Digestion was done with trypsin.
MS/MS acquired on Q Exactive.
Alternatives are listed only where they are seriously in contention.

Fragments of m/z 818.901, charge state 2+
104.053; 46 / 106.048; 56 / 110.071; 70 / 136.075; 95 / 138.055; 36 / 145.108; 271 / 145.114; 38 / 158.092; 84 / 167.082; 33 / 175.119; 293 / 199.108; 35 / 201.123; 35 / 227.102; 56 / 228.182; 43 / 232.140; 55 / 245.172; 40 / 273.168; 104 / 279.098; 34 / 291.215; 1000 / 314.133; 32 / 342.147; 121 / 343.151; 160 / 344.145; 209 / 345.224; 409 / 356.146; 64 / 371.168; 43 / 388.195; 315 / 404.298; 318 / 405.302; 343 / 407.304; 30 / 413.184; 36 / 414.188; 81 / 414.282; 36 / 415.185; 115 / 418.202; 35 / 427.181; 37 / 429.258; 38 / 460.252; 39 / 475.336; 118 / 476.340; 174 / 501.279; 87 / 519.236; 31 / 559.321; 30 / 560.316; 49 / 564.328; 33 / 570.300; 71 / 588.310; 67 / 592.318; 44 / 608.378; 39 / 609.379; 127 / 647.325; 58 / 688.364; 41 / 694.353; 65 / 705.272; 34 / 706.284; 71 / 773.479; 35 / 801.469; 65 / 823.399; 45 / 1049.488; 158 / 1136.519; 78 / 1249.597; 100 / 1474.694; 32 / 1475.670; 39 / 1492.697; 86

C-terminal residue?
Arginine, R.

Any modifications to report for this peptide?
Yes, the following: an iTRAQ 4-plex tag on the N-terminus.

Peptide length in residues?
13 residues.

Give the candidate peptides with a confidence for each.
(itraq4)-QDLSPEEAYDLGR (0.99)

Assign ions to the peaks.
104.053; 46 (?) / 106.048; 56 (?) / 110.071; 70 (?) / 136.075; 95 (Imm-Y) / 138.055; 36 (?) / 145.108; 271 (whole tag) / 145.114; 38 (?) / 158.092; 84 (y1-NH3) / 167.082; 33 (?) / 175.119; 293 (y1) / 199.108; 35 (?) / 201.123; 35 (?) / 227.102; 56 (?) / 228.182; 43 (?) / 232.140; 55 (y2) / 245.172; 40 (a1) / 273.168; 104 (b1) / 279.098; 34 (?) / 291.215; 1000 (?) / 314.133; 32 (internal SPE) / 342.147; 121 (?) / 343.151; 160 (?) / 344.145; 209 (?) / 345.224; 409 (y3) / 356.146; 64 (internal PEE) / 371.168; 43 (b2-NH3) / 388.195; 315 (b2) / 404.298; 318 (?) / 405.302; 343 (?) / 407.304; 30 (?) / 413.184; 36 (?) / 414.188; 81 (?) / 414.282; 36 (?) / 415.185; 115 (?) / 418.202; 35 (?) / 427.181; 37 (internal PEEA) / 429.258; 38 (?) / 460.252; 39 (y4) / 475.336; 118 (?) / 476.340; 174 (?) / 501.279; 87 (b3) / 519.236; 31 (?) / 559.321; 30 (?) / 560.316; 49 (a4) / 564.328; 33 (?) / 570.300; 71 (b4-H2O) / 588.310; 67 (b4) / 592.318; 44 (?) / 608.378; 39 (?) / 609.379; 127 (?) / 647.325; 58 (?) / 688.364; 41 (?) / 694.353; 65 (y6) / 705.272; 34 (internal PEEAYD) / 706.284; 71 (?) / 773.479; 35 (?) / 801.469; 65 (?) / 823.399; 45 (y7) / 1049.488; 158 (y9) / 1136.519; 78 (y10) / 1249.597; 100 (y11) / 1474.694; 32 (?) / 1475.670; 39 (?) / 1492.697; 86 (?)